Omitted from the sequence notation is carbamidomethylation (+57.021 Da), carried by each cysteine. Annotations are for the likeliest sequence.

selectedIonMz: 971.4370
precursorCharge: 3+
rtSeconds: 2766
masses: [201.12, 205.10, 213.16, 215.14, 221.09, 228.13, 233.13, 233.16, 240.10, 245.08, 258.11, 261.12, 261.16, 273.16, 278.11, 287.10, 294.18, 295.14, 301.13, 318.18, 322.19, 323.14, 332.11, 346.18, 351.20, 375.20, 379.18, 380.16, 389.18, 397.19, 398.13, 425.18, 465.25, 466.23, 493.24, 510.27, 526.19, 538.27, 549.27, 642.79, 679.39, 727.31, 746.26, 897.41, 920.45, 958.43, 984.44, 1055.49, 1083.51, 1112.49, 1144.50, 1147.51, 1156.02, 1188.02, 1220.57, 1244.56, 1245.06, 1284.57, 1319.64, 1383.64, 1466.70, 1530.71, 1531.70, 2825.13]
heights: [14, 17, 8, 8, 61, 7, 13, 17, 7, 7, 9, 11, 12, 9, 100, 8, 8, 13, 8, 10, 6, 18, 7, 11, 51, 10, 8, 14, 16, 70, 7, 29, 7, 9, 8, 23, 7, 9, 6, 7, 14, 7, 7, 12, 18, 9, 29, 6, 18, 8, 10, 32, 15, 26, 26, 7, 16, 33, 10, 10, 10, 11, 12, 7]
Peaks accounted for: 201.12 = internal-IS, 205.10 = internal-GF, 221.09 = b2, 228.13 = internal-LN, 233.16 = internal-FI-CO, 240.10 = internal-EQ-H2O, 245.08 = internal-DE, 258.11 = internal-EQ, 261.16 = internal-FI, 278.11 = b3, 287.10 = internal-GND, 294.18 = y2, 301.13 = internal-HY, 318.18 = internal-GFI, 332.11 = internal-SDE, 351.20 = y3, 397.19 = a4, 425.18 = b4, 466.23 = y4, 510.27 = a5, 538.27 = b5, 549.27 = y5-CH4SO, 642.79 = y11 2+, 727.31 = y6, 897.41 = y8, 920.45 = y9-CH4SO, 958.43 = y17 2+, 984.44 = y9, 1083.51 = y10-CH4SO, 1144.50 = y20 2+, 1147.51 = y10, 1156.02 = y21-CH4SO 2+, 1188.02 = y21 2+, 1220.57 = y11-CH4SO, 1244.56 = y22 2+, 1245.06 = y22 2+ isotope, 1284.57 = y11, 1319.64 = y12-CH4SO, 1383.64 = y12, 1466.70 = y13-CH4SO, 1530.71 = y13, 1531.70 = y13 isotope
Suggested sequence: GYGFISDEQGNDVFVHYSGLNM[Oxidation]DGFK
Certainty: 0.99
Alternatives: none
Modifications: oxidation on M22 | Chemical formula: C130H182N32O43S | Bonds covered: 16 of 25 | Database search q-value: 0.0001 | Organism: Roseburia intestinalis | Precursor neutral mass: 2911.289 Da | Order taken from the database: G1-Y2, D7-Q9, G10-V13, G19-L20, N21-M22, F25-K26

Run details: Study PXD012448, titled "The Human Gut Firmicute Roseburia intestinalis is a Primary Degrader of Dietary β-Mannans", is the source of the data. Organism of origin: Roseburia intestinalis L1-82. Experimental condition: strain: L1-82; genome: PRJNA30005; medium: YCFA with 0.5% glucose; time: mid-exponential phase. Cleaved with trypsin. Peptides were fragmented with HCD and the spectra were recorded on Q Exactive.